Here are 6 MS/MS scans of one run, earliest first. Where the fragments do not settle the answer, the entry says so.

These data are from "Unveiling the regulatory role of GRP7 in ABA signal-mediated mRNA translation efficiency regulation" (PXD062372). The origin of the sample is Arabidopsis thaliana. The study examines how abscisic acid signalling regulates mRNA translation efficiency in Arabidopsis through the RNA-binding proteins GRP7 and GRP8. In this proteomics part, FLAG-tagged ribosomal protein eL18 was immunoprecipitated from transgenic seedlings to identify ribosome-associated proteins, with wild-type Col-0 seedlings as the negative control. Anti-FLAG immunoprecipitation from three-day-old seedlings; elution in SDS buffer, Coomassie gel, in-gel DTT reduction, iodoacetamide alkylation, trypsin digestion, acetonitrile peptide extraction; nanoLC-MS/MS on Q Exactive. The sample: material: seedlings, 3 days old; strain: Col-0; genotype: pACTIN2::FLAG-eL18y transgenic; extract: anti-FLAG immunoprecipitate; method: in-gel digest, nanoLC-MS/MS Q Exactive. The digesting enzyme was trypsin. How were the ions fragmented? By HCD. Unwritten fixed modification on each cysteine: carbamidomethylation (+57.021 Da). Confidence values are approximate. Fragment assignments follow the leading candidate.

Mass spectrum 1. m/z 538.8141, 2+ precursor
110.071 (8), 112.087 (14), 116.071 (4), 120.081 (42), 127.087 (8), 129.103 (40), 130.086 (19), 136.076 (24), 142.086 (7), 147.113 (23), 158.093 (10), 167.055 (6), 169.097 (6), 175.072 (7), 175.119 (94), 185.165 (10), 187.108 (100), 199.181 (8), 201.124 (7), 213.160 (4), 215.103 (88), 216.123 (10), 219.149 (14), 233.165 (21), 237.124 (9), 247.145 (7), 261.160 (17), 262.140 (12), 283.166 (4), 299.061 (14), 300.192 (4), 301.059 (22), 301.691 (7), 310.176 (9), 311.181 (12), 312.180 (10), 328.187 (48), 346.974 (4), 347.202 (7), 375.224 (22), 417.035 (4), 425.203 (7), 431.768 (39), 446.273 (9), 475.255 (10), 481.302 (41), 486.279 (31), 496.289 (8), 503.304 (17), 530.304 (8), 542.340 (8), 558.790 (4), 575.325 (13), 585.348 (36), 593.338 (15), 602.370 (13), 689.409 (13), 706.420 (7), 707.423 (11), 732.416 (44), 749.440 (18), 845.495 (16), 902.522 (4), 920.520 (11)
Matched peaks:
* 175.119 = y1 +R
* 503.304 = y4 +ATR
* 602.370 = y5 +V
* 301.691 = y5^2+
* 749.440 = y6 +F
* 375.224 = y6^2+
* 431.768 = y7^2+ +I
* 481.302 = y8^2+ +V
* 215.103 = b2 +DV
* 328.187 = b3 +I
* 475.255 = b4 +F
* 158.093 = y1-NH3
* 486.279 = y4-NH3
* 585.348 = y5-NH3
* 732.416 = y6-NH3
* 845.495 = y7-NH3
* 310.176 = b3-H2O
* 187.108 = a2
* 300.192 = a3
* 530.304 = precursor-NH3^2+
* 185.165 = int(VI-CO)
* 213.160 = int(VI)
* 219.149 = int(FV-CO)
* 233.165 = int(IF-CO)
* 247.145 = int(FV)
* 261.160 = int(IF)
* 112.087 = Imm-R-NH3
* 120.081 = Imm-F
Possible identities:
  DVIFVATRR 0.99
Species: Arabidopsis thaliana; Measured neutral mass: 1075.614 Da; Order taken from the database: A6-R8

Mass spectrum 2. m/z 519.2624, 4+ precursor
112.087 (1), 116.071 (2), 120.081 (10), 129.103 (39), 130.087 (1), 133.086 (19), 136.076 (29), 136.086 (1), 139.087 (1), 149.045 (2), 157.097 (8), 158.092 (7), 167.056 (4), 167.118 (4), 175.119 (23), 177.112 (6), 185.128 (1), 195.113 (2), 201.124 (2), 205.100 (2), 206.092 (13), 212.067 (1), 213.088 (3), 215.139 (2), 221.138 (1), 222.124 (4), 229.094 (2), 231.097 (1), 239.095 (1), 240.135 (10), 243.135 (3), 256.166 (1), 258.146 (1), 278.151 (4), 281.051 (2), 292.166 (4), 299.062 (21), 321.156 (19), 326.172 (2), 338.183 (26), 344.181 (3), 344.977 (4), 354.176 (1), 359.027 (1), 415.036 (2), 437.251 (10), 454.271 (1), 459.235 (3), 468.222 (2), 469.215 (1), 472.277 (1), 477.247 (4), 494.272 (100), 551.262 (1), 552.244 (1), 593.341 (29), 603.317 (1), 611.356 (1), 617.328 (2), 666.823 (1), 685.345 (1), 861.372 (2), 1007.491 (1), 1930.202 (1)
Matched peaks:
* 175.119 = y1 +R
* 338.183 = y2 +Y
* 437.251 = y3 +V
* 494.272 = y4 +G
* 593.341 = y5 +V
* 258.146 = b2 +EK
* 158.092 = y1-NH3
* 321.156 = y2-NH3
* 477.247 = y4-NH3
* 240.135 = b2-H2O
* 354.176 = b3-H2O
* 468.222 = b4-H2O
* 861.372 = b7-H2O
* 666.823 = b11-H2O^2+
* 129.103 = int(VG-CO)
* 157.097 = int(VG)
* 213.088 = int(TE-H2O)
* 215.139 = int(LE-CO)
* 229.094 = int(NN)
* 231.097 = int(TE)
* 243.135 = int(LE)
* 256.166 = int(VGV)
* 292.166 = int(YK)
* 326.172 = int(LET-H2O)
* 344.181 = int(LET)
* 472.277 = int(KLET)
* 112.087 = Imm-R-NH3
* 136.076 = Imm-Y
Possible identities:
  EKNNTEYKLETMVGVYR 0.90
Measured neutral mass: 2073.020 Da; Order taken from the database: E1-K2, N3-M12

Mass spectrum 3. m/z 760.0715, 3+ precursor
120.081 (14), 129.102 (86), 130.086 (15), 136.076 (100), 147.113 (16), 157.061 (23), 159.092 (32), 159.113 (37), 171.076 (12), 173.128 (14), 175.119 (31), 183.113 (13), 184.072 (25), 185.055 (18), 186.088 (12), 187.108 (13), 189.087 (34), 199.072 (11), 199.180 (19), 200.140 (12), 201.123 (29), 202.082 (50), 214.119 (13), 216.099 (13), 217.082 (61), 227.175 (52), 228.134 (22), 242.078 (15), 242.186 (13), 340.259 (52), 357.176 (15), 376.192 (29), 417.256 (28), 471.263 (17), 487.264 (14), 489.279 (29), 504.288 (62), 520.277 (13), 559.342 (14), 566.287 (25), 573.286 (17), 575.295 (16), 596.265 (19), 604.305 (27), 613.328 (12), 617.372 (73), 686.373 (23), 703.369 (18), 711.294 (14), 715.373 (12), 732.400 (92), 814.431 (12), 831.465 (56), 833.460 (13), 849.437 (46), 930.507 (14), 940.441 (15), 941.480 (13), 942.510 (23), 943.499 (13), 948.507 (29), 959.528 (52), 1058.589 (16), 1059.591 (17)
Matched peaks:
* 147.113 = y1 +K
* 417.256 = y4 +GGR
* 504.288 = y5 +S
* 617.372 = y6 +I
* 732.400 = y7 +D
* 831.465 = y8 +V
* 959.528 = y9 +Q
* 1058.589 = y10 +V
* 217.082 = b2 +SE
* 573.286 = b5 +LKD
* 686.373 = b6 +L
* 849.437 = b7 +Y
* 948.507 = b8 +V
* 575.295 = b10^2+ +NS
* 129.102 = y1-H2O
* 130.086 = y1-NH3
* 487.264 = y5-NH3
* 715.373 = y7-NH3
* 814.431 = y8-NH3
* 942.510 = y9-NH3
* 471.263 = y9-H2O^2+
* 199.072 = b2-H2O
* 930.507 = b8-H2O
* 566.287 = b10-H2O^2+
* 189.087 = a2
* 173.128 = int(IS-CO)
* 183.113 = int(IS-H2O)
* 184.072 = int(NS-H2O)
* 200.140 = int(VQ-CO)
* 201.123 = int(IS)
* 202.082 = int(NS)
* 214.119 = int(VN)
* 228.134 = int(VQ)
* 242.186 = int(LK)
* 520.277 = int(KDLY)
* 136.076 = Imm-Y
* 1059.591 = y10 M+1
Possible identities:
  SELKDLYVNSAVQVDISGGRK 0.99
Species: Arabidopsis thaliana; Measured neutral mass: 2277.193 Da; Order taken from the database: S1-E2, L3-D5, N9-S10, G18-R20

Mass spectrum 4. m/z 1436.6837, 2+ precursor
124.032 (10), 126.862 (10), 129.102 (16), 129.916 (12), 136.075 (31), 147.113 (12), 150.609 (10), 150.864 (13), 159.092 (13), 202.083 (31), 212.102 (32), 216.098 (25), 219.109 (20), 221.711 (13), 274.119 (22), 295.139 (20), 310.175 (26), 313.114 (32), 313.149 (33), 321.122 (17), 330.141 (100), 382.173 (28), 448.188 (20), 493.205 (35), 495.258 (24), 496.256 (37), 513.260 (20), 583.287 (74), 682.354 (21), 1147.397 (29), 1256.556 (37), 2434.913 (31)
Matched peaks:
* 147.113 = y1 +K
* 310.175 = y2 +Y
* 496.256 = y3 +W
* 583.287 = y4 +S
* 682.354 = y5 +V
* 202.083 = b2 +SN
* 330.141 = b3 +Q
* 493.205 = b4 +Y
* 129.102 = y1-H2O
* 313.114 = b3-NH3
* 212.102 = int(PN)
* 216.098 = int(NT)
* 274.119 = int(SW)
* 295.139 = int(PNT-H2O)
* 313.149 = int(PNT)
* 136.075 = Imm-Y
* 159.092 = Imm-W
Possible identities:
  SNQYPNTSLVQVEGVNTTEEVSWYK 0.90
Species: Arabidopsis thaliana; Measured neutral mass: 2871.353 Da; Order taken from the database: S1-N2, P5-E20

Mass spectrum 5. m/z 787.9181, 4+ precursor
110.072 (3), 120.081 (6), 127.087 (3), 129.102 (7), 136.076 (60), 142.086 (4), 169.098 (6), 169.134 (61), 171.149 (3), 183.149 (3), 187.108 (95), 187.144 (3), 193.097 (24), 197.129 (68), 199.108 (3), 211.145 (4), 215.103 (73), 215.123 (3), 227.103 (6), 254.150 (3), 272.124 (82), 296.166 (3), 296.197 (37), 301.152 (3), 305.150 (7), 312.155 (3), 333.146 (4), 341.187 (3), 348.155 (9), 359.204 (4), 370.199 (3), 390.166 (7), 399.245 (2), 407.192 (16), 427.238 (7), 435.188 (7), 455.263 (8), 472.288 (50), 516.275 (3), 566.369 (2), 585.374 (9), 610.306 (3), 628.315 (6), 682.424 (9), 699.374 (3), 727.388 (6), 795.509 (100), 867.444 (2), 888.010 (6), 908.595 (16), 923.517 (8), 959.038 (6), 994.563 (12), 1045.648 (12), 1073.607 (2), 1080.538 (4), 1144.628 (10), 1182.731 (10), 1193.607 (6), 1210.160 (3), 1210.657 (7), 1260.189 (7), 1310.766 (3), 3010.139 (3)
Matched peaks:
* 472.288 = y4
* 585.374 = y5 +I
* 795.509 = y7 +PL
* 908.595 = y8 +I
* 1045.648 = y9 +H
* 1182.731 = y10 +H
* 1310.766 = y11 +Q
* 888.010 = y15^2+
* 923.517 = y16^2+ +A
* 959.038 = y17^2+ +A
* 994.563 = y18^2+ +A
* 1144.628 = y22^2+
* 1210.160 = y23^2+ +M
* 215.103 = b2 +DV
* 272.124 = b3 +G
* 435.188 = b4 +Y
* 455.263 = y4-NH3
* 187.108 = a2
* 407.192 = a4
* 169.134 = int(PV-CO)
* 183.149 = int(IP-CO)
* 197.129 = int(PV)
* 211.145 = int(IP)
* 296.197 = int(PVV)
* 301.152 = int(GSGV)
* 427.238 = int(PVVM)
* 110.072 = Imm-H
* 136.076 = Imm-Y
* 1210.657 = y23^2+ M+1
Possible identities:
  DVGYPVVMGSGVAAASTYLQHHIPLIPSRI 0.99
Measured neutral mass: 3147.643 Da; Order taken from the database: D1-V2, P5-V7, G9-V12, S16-L19, P24-L25, P27-I30

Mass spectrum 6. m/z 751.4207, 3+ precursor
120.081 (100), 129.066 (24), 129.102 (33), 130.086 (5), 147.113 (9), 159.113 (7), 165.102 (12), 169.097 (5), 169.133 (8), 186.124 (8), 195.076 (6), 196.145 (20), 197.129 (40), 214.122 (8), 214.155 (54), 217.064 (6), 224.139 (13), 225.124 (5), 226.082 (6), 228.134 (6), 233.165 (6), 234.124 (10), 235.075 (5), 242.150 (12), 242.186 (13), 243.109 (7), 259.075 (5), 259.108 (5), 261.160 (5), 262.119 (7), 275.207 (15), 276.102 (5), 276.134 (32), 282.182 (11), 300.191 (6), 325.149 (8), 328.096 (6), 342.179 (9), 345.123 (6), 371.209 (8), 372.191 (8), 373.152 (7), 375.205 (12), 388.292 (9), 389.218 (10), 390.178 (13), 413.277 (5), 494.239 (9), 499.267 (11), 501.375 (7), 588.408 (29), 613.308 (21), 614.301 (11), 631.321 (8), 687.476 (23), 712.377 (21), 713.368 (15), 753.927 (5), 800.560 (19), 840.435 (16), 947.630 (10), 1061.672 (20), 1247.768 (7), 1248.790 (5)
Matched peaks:
* 147.113 = y1 +K
* 275.207 = y2 +K
* 388.292 = y3 +L
* 501.375 = y4 +L
* 588.408 = y5 +S
* 687.476 = y6 +V
* 800.560 = y7 +L
* 947.630 = y8 +F
* 1061.672 = y9 +N
* 1247.768 = y11 +SV
* 242.150 = b2 +QI
* 389.218 = b3 +F
* 631.321 = b5 +QN
* 129.102 = y1-H2O
* 130.086 = y1-NH3
* 224.139 = b2-H2O
* 225.124 = b2-NH3
* 371.209 = b3-H2O
* 372.191 = b3-NH3
* 499.267 = b4-H2O
* 613.308 = b5-H2O
* 712.377 = b6-H2O
* 713.368 = b6-NH3
* 840.435 = b7-H2O
* 214.155 = a2
* 217.064 = int(M(+15.99)S-H2O)
* 228.134 = int(VQ)
* 233.165 = int(IF-CO)
* 234.124 = int(NF-CO)
* 235.075 = int(M(+15.99)S)
* 242.186 = int(LK)
* 243.109 = int(QN)
* 261.160 = int(IF)
* 262.119 = int(NF)
* 276.102 = int(QM(+15.99))
* 276.134 = int(FQ)
* 282.182 = int(LVS-H2O)
* 300.191 = int(LVS)
* 342.179 = int(QNV)
* 375.205 = int(NFL)
* 390.178 = int(FQN)
* 413.277 = int(LVSL)
* 120.081 = Imm-F
Possible identities:
  QIFQNVQM(+15.99)SVNFLVSLLKK 0.50
  QLFQNVQM(+15.99)SVNFLVSLLKK 0.50
I/L variants: identical fragment masses.
Measured neutral mass: 2251.240 Da